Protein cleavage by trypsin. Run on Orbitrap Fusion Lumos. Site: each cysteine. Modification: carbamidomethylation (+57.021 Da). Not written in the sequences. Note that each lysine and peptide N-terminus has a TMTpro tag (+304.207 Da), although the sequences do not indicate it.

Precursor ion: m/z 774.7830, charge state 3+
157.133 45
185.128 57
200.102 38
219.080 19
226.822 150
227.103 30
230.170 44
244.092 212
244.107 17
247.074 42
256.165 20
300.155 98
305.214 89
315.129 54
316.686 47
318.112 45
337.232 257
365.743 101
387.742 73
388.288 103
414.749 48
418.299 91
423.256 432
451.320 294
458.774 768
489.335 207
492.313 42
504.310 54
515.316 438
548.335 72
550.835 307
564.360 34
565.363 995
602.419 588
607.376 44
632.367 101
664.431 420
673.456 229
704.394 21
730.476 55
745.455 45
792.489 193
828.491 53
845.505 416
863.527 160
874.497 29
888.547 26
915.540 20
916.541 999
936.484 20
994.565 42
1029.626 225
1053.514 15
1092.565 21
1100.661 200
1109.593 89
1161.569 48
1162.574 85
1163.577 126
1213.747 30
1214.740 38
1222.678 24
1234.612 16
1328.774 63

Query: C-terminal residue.
Lysine (K)

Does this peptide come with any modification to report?
No.

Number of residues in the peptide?
17 residues in total.

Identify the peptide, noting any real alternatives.
1. LAIAGDAIAIDMAQVNK | secure, 99%

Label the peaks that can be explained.
157.133 internal-AI-CO
185.128 internal-AI
200.102 internal-AQ
219.080 internal-DM-CO
244.092 internal-AGD
247.074 internal-DM
256.165 internal-AIA
300.155 internal-DAI
305.214 tag ion
315.129 internal-AGDA
318.112 internal-DMA
418.299 b1
451.320 y1
489.335 b2
548.335 y2-NH3
565.363 y2
602.419 b3
664.431 y3
673.456 b4
730.476 b5
792.489 y4
845.505 b6
863.527 y5
888.547 a7
916.541 b7
994.565 y6
1029.626 b8
1092.565 y7-NH3
1100.661 b9
1109.593 y7
1213.747 b10
1214.740 b10 isotope
1222.678 y8
1328.774 b11

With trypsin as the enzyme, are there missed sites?
Missed sites: 0.